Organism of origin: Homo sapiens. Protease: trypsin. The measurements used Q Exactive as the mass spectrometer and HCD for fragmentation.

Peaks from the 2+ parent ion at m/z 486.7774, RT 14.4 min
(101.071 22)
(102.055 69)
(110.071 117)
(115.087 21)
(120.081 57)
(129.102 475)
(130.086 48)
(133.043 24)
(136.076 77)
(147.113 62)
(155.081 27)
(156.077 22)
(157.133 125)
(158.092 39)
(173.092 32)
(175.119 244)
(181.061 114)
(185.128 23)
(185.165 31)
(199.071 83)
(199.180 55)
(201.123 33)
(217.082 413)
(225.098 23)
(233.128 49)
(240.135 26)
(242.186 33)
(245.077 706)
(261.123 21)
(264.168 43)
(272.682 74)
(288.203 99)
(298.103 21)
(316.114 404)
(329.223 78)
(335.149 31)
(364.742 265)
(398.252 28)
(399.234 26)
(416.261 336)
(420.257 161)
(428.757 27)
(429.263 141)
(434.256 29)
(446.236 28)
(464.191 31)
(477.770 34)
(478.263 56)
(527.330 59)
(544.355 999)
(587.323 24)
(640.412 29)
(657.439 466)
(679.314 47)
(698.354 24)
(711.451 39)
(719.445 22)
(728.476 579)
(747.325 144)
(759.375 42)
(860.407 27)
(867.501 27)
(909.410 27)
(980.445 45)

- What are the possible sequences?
  1. DEAIKQLR: 99%

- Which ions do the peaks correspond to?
  544.355 (y4), 245.077 (b2), 728.476 (y6), 657.439 (y5), 217.082 (a2), 316.114 (b3), 416.261 (y3), 364.742 (y6(2+)), 175.119 (y1), 420.257 (y7-H2O(2+)), 429.263 (y7(2+)), 157.133 (AI-CO internal), 288.203 (y2), 329.223 (y5(2+)), 272.682 (y4(2+)), 102.055 (imm E), 527.330 (y4-NH3), 478.263 (prec-NH3(2+)), 264.168 (y4-NH3(2+)), 158.092 (y1-NH3), 711.451 (y6-NH3), 477.770 (prec-H2O(2+)), 242.186 (IK internal), 640.412 (y5-NH3), 398.252 (y3-H2O), 399.234 (y3-NH3), 185.128 (AI internal), 101.071 (imm Q), 298.103 (b3-H2O)

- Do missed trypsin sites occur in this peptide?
  It contains 1, located after K5.

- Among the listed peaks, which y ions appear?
  y1, y2, y3, y4, y5, y6 and y7.

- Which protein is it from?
  Myosin-9 (MYH9, P35579), residues 1634 to 1641.